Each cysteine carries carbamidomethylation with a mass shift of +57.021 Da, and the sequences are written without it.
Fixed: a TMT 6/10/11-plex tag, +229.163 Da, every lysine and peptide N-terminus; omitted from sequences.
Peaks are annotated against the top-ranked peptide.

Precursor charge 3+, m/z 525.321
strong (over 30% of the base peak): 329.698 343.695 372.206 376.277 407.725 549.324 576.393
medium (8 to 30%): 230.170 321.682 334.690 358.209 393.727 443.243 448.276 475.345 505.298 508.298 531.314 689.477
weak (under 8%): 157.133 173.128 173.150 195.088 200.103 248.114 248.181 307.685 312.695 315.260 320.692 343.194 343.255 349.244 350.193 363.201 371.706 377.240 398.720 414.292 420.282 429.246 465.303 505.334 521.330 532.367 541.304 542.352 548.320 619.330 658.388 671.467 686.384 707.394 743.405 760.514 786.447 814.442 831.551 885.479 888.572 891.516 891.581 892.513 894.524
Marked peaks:
  195.088 int. HG
  200.103 int. GAA
  230.170 cleaved tag
  334.690 b4-H2O²⁺
  343.695 b4²⁺
  349.244 a1
  363.201 b5-H2O²⁺
  372.206 b5²⁺
  376.277 y1
  377.240 b1
  398.720 b6-H2O²⁺
  407.725 b6²⁺
  420.282 a2
  443.243 b7²⁺
  448.276 b2
  475.345 y2
  521.330 a3
  531.314 b3-H2O
  541.304 b9-H2O²⁺
  549.324 b3
  576.393 y3
  658.388 a4
  671.467 y4-H2O
  686.384 b4
  689.477 y4
  743.405 b5
  760.514 y5
  786.447 a6
  814.442 b6
  831.551 y6
  885.479 b7
  888.572 y7
Top candidate: FATHGAALTVK
Estimated probability: 0.99
Lower-ranked matches: none
Molecular formula: C67[13C]8H122N16[15N]2O18
Monoisotopic mass: 1572.9394 Da
Bond coverage: 10 of 10
From protein: Paraspeckle component 1 (Pspc1, Q4KLH4)
Taxon: Rattus norvegicus
Precursor neutral mass: 1572.941 Da

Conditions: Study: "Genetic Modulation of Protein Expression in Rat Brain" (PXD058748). The material is from Rattus norvegicus. Digestion enzyme: trypsin. Instrument: Orbitrap Fusion; fragmentation: HCD.